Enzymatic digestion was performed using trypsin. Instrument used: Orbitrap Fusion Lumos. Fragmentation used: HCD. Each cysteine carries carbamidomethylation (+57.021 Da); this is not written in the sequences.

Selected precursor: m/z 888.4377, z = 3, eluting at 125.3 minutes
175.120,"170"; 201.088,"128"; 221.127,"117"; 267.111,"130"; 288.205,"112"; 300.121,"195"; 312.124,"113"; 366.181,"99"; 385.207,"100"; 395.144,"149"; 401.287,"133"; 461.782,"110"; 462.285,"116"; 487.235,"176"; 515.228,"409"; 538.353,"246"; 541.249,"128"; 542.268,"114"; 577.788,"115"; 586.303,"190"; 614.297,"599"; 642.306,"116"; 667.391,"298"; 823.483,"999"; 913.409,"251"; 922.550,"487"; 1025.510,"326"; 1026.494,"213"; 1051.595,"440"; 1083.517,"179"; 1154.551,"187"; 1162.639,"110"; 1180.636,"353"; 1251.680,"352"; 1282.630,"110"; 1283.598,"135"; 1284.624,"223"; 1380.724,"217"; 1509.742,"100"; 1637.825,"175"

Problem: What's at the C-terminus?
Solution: R = arginine.

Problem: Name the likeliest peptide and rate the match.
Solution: TFEHVPSDIGAEEAEEVGVEHLLR
Certainty: 99%

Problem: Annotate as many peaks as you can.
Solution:
y1	175.120
internal AE	201.088
a2	221.127
internal EH	267.111
y2	288.205
internal PSD	300.121
internal EHV	366.181
internal EVGV	385.207
y3	401.287
y8++	461.782
y8++ isotope	462.285
a4	487.235
b4	515.228
y4	538.353
b10++	542.268
b11++	577.788
a5	586.303
b5	614.297
b12++	642.306
y5	667.391
y7	823.483
b8	913.409
y8	922.550
y19++	1025.510
b9	1026.494
y9	1051.595
b10	1083.517
b11	1154.551
y10-H2O	1162.639
y10	1180.636
y11	1251.680
b12	1283.598
y12	1380.724
y13	1509.742
y15	1637.825